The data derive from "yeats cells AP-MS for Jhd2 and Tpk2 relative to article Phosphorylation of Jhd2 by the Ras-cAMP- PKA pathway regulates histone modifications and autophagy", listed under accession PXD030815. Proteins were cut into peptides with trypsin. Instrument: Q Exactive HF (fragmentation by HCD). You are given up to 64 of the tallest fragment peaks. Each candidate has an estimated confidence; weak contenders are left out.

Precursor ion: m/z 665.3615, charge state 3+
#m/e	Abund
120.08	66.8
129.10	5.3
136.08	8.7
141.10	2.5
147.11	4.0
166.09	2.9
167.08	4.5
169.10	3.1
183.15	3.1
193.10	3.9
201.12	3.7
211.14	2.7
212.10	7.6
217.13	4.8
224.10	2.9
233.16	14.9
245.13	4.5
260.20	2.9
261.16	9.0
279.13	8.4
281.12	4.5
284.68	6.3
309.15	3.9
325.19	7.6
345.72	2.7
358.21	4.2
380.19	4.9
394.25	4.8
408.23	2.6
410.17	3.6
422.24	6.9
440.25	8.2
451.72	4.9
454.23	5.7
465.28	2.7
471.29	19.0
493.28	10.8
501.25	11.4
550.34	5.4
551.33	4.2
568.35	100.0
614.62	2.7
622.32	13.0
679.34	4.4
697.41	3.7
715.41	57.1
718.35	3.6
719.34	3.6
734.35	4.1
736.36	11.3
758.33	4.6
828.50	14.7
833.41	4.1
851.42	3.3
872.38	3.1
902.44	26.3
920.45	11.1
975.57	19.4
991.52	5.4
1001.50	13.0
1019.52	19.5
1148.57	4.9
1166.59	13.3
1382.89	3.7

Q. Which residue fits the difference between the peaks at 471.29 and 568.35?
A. A residue mass of 97.05, that of proline (P), matches the observed gap of 97.06.

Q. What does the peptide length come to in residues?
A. 19 amino acid residues.

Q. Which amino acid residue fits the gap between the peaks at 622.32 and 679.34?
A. Here the gap is 57.02, a match for glycine (G) with its residue mass of 57.02.

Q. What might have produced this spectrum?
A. PAPNLEGGPSVFIFPPNIK
Probability correct: 99%
Also possible: none in contention

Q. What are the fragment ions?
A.
m/z 568.35: y5+
m/z 120.08: F immonium
m/z 715.41: y6+
m/z 902.44: b10-H2O+
m/z 1019.52: b11+
m/z 975.57: y8+
m/z 471.29: y4+
m/z 233.16: int. FI-CO
m/z 828.50: y7+
m/z 1166.59: b12+
m/z 622.32: b6+
m/z 1001.50: b11-H2O+
m/z 736.36: b8+
m/z 920.45: b10+
m/z 493.28: b5+
m/z 261.16: int. FI
m/z 325.19: int. PNL
m/z 212.10: int. PN
m/z 422.24: int. PPNI
m/z 284.68: y5++
m/z 991.52: a11+
m/z 129.10: y1-H2O+
m/z 380.19: b4+
m/z 1148.57: b12-H2O+
m/z 217.13: int. FP-CO
m/z 245.13: int. FP
m/z 679.34: b7+
m/z 358.21: y6++
m/z 147.11: y1+
m/z 309.15: int. PPN
m/z 718.35: b8-H2O+
m/z 719.34: b8-NH3+
m/z 169.10: b2+
m/z 260.20: y2+
m/z 465.28: a5+
m/z 408.23: int. FIF
m/z 141.10: a2+

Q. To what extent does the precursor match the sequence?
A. By calculation the m/z is 665.3630, which means an error of -2.3 ppm.